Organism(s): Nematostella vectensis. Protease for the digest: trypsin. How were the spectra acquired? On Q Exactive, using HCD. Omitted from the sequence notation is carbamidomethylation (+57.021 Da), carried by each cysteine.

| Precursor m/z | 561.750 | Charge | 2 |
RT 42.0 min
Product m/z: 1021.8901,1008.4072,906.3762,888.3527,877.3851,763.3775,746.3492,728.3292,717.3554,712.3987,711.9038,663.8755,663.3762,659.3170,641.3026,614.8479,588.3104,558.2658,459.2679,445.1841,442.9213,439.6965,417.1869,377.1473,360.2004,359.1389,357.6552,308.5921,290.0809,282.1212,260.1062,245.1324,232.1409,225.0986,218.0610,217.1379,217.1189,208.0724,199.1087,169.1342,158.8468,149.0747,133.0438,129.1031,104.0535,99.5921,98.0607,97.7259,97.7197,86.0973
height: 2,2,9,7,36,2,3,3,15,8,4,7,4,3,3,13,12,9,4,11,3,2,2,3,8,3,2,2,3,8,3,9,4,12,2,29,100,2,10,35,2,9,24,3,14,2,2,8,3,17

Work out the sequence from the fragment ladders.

The neutral mass calculated from the precursor m/z 561.750 and charge 2+ is 1121.485 Da.

b series, read from the N-terminus, beginning at a proton (1.007):
b2 225.0986: +224.0913 = tentatively H + S, order unknown
b3 282.1212: +57.0226 = G
b4 445.1841: +163.0629 = Y
b5 558.2658: +113.0817 = L/I
b6 659.3170: +101.0512 = T
b7 746.3492: +87.0322 = S
b8 906.3762: +160.0270 = C(+57.02)
Gap from the last b ion to MH+ - H2O: 198.11 = tentatively P + T, order unknown

Reading, N- to C-terminus: <gap 224.0913>GYLTSC<gap 198.11> (unresolved stretches are given as masses). L stands for leucine or isoleucine, which have the same mass.

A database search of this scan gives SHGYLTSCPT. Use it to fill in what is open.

224.0913 = SH (calculated 224.091)
198.11 = PT (calculated 198.100)
Whole peptide: calculated 1121.481 Da, measured 1121.485.

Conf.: 99%
Peaks accounted for: 86.0973 (immonium L/I); 133.0438 (immonium C(cam)); 199.1087 (y2-H2O); 217.1189 (y2); 225.0986 (b2); 282.1212 (b3); 359.1389 (y3-H2O); 377.1473 (y3); 417.1869 (a4); 445.1841 (b4); 558.2658 (b5); 641.3026 (b6-H2O); 659.3170 (b6); 746.3492 (b7); 906.3762 (b8)